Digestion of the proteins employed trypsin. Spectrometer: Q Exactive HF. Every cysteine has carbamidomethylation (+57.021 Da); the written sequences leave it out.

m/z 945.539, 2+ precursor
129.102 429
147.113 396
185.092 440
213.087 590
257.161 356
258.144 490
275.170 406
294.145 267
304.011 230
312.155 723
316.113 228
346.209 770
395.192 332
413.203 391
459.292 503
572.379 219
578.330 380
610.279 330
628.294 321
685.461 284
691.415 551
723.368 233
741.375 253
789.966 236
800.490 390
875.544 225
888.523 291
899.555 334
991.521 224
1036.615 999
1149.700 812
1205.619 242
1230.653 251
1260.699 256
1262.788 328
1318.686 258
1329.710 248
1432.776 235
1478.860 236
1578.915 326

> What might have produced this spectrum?
#1 DPVTNTIIHVDLLLAQK 99%

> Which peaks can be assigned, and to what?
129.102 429 y1-H2O
147.113 396 y1
185.092 440 a2
213.087 590 b2
257.161 356 y2-H2O
258.144 490 y2-NH3
275.170 406 y2
294.145 267 b3-H2O
304.011 230 none
312.155 723 b3
316.113 228 none
346.209 770 y3
395.192 332 b4-H2O
413.203 391 b4
459.292 503 y4
572.379 219 y5
578.330 380 none
610.279 330 b6-H2O
628.294 321 b6
685.461 284 y6
691.415 551 none
723.368 233 b7-H2O
741.375 253 b7
789.966 236 y14(2+)
800.490 390 y7
875.544 225 none
888.523 291 none
899.555 334 y8
991.521 224 b9
1036.615 999 y9
1149.700 812 y10
1205.619 242 b11
1230.653 251 none
1260.699 256 none
1262.788 328 y11
1318.686 258 none
1329.710 248 none
1432.776 235 none
1478.860 236 none
1578.915 326 y14

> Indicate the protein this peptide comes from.
Large ribosomal subunit protein bL25 (rplY, A0AAI8MLH2), residues 76 to 92.